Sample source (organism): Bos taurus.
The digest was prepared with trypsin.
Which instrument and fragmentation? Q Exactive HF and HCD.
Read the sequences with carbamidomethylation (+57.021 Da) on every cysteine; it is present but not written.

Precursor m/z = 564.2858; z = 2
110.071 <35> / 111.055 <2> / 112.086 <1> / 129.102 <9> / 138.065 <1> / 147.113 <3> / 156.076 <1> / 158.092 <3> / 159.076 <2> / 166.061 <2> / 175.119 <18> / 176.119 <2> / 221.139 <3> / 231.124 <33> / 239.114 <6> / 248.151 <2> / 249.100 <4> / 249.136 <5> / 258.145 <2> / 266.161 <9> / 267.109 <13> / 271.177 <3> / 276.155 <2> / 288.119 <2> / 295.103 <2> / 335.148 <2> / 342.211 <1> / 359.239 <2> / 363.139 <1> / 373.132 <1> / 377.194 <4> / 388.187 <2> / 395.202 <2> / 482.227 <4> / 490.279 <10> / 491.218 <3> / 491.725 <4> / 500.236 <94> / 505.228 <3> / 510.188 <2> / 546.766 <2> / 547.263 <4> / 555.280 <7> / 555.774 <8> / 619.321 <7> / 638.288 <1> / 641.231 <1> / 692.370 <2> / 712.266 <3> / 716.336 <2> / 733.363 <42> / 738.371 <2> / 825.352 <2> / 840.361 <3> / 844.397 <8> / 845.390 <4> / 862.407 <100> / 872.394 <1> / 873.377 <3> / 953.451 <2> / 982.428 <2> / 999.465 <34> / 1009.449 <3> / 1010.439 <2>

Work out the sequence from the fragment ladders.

At charge 2+, a precursor m/z of 564.2858 gives a neutral mass of 1126.557 Da.

y series, reading in from the C-terminus, initial value water plus a proton (19.018):
y1 175.119: +156.101 = R
y3 359.239: +184.120 = a mass that would fit A + L/I
y4 490.279: +131.040 = M
y5 619.321: +129.042 = E
y6 733.363: +114.042 = N
y7 862.407: +129.044 = E
y8 999.465: +137.058 = H
From the last y ion to the intact peptide (MH+): 128.10 = K

The b ions, taken from the N-terminus, build up from a proton (1.007):
b2 266.161: +265.154 = a mass that would fit H + K
b3 395.202: +129.041 = E
b5 638.288: +243.086 = a mass that would fit D + Q, or E + N, or G + W
b7 840.361: +202.073 = a mass that would fit A + M, or D + S
b8 953.451: +113.090 = L/I
From the last b ion up to MH+ less water: 156.10 = R

Given the precursor mass, the b ion at 840.361 and the y ion at 359.239 break bonds that are 71.03 apart: A

The peptide KHENEMALR is the match, with a theoretical mass of 1126.555 Da. Caveat: nothing in these steps tells L from I.

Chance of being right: 0.99
Ion assignments:
ion	m/z
imm(H)	110.07
imm(R-NH3)	112.09
y1-NH3	158.09
y1	175.12
int. HE-CO	239.11
b2-H2O	248.15
int. HE-H2O	249.10
b2-NH3	249.14
b2	266.16
int. HE	267.11
y2-NH3	271.18
y3-NH3	342.21
y3	359.24
int. ENE	373.13
b3-H2O	377.19
b3	395.20
y4	490.28
y8-NH3++	491.73
y8++	500.24
parent-H2O++	555.28
parent-NH3++	555.77
y5	619.32
b5	638.29
y6-NH3	716.34
y6	733.36
b7	840.36
y7-H2O	844.40
y7	862.41
b8	953.45
y8	999.47